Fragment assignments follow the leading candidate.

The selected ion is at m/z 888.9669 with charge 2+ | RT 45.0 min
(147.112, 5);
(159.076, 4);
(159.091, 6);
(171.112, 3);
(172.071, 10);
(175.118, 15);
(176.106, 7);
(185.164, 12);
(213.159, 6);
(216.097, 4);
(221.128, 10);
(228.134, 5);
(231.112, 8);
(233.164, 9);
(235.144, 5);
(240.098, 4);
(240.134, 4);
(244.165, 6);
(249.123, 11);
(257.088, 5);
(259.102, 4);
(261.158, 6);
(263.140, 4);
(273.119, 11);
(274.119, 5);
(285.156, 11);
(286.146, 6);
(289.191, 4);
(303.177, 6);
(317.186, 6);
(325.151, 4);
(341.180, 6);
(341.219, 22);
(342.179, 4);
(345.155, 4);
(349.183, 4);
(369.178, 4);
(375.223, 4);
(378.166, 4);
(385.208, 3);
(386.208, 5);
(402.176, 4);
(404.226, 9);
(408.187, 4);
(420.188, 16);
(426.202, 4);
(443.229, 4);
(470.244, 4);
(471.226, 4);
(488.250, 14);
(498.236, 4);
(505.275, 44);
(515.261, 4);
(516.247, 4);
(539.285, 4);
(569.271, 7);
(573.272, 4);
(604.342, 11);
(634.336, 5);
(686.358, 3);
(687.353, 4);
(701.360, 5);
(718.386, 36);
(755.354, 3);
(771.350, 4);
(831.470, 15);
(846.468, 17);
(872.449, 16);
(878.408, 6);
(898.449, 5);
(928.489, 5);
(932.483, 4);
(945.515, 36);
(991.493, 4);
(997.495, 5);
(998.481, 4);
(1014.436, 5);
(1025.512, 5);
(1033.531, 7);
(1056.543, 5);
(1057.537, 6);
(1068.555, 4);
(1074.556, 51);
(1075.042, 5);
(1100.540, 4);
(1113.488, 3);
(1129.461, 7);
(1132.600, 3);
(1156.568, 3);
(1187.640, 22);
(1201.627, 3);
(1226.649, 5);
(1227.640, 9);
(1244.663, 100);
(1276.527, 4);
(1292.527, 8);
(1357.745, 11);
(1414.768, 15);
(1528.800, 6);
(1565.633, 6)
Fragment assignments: y1 175.118, y2 303.177, y3 404.226, y4 505.275, y5 604.342, y6 718.386, y7 831.470, y8 945.515, y9 1074.556, y10 1187.640, y11 1244.663, y12 1357.745, y13 1414.768, y14 1528.800, b2 249.123, b4 420.188, y4-NH3 488.250, y6-NH3 701.360, y8-NH3 928.489, y9-H2O 1056.543, y9-NH3 1057.537, y11-H2O 1226.649, y11-NH3 1227.640, b2-H2O 231.112, b3-H2O 345.155, b4-H2O 402.176, b5-H2O 515.261, b5-NH3 516.247, b6-NH3 573.272, b7-NH3 686.358, b11-NH3 1156.568, a2 221.128, GL internal 171.112, NG internal 172.071, TN internal 216.097, NI internal 228.134, TNG internal 273.119, NGL internal 285.156, GLGL internal 341.219, NIN internal 342.179
Proposed peptide: FTNGLGLENINVTTQR
Estimated confidence: 99%
Calculated monoisotopic mass: 1775.9166 Da | Mass error: +1.5 ppm | Intensity explained: 64% | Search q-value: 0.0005 | Precursor neutral mass: 1775.919 Da | Cleavage: one end was not made by the enzyme | Residues the ladder does not order: F1-T2

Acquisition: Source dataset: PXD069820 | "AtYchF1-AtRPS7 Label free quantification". The sample analysed here came from Arabidopsis thaliana. Total protein from 11-day-old whole seedlings, chloroform-methanol precipitation, urea lysis, DTT/iodoacetamide, overnight tryptic digestion, C18 desalting; label-free LC-MS/MS on an Orbitrap Fusion Lumos. The sample: material: whole seedlings; time: 11 days old. Proteins were subjected to digestion with trypsin. Fragmentation was carried out by HCD, with Orbitrap Fusion Lumos as the instrument.